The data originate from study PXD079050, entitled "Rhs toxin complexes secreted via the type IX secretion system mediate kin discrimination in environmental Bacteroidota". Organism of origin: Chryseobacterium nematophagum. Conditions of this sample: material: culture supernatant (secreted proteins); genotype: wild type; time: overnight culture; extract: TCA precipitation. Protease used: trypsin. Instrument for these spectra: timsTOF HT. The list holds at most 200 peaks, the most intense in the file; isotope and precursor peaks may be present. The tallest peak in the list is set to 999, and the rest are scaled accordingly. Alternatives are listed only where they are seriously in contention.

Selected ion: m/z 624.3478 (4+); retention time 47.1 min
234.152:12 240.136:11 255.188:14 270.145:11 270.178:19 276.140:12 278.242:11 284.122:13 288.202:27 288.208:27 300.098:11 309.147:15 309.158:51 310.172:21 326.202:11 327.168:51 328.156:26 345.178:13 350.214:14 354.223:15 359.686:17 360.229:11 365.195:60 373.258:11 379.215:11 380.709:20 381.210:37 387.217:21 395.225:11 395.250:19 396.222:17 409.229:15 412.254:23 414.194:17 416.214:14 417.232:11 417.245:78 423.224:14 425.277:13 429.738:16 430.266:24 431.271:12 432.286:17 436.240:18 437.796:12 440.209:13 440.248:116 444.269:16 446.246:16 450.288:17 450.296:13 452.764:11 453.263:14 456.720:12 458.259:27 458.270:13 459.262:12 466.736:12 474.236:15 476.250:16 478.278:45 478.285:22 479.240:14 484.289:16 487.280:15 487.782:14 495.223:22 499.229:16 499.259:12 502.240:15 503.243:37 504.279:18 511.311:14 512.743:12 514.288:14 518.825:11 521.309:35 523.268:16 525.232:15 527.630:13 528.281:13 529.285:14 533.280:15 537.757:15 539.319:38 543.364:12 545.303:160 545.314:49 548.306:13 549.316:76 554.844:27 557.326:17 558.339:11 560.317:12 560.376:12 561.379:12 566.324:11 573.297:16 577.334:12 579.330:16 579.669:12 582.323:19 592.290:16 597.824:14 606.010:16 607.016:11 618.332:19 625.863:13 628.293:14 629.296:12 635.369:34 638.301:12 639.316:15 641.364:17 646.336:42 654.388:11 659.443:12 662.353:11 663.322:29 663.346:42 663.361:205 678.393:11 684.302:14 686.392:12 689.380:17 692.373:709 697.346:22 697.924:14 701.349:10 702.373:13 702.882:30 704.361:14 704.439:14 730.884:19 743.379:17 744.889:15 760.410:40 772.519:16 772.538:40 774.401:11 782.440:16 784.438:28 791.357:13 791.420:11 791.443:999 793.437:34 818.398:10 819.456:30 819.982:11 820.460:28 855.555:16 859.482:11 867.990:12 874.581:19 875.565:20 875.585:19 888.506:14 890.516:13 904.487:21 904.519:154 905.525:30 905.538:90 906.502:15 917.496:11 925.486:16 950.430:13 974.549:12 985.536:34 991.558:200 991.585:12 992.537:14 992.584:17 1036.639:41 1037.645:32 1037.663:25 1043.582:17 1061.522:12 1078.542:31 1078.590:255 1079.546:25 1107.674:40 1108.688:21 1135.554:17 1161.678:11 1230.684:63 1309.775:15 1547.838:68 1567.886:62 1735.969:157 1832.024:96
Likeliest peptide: VQHIANPPADGSSIAYTLVKVVSK [strong, 90%]
Formula: C112H184N30O34; Monoisotopic mass: 2493.3591 Da; Precursor mass error: +1.2 ppm; Explained intensity: 14%; Backbone bonds with an ion: 13 of 23; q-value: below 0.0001; Measured neutral mass: 2493.362 Da; Residues whose order the peaks leave open: V1-H3, A9-G11, S12-I14, Y16-T17, V21-K24
Marked peaks: 432.29 y4; 560.38 y5; 659.44 y6; 772.54 y7; 1036.64 y9; 518.83 y9++; 1107.67 y10; 697.92 y13++; 819.46 y16++; 867.99 y17++; 1832.02 y18; 365.20 b3; 478.28 b4; 549.32 b5; 663.36 b6; 760.41 b7; 380.71 b7++; 855.56 y8-H2O; 859.48 y17-NH3++; 646.34 b6-NH3; 743.38 b7-NH3; 635.37 a6; 1037.65 y9 isotope
Looks chimeric with: GLSSIVFQEIR (2+), giving 288.20 y2; 345.18 b4; 417.25 y3; 458.26 b5; 545.30 y4; 692.37 y5; 791.44 y6; 991.56 y8; 1078.59 y9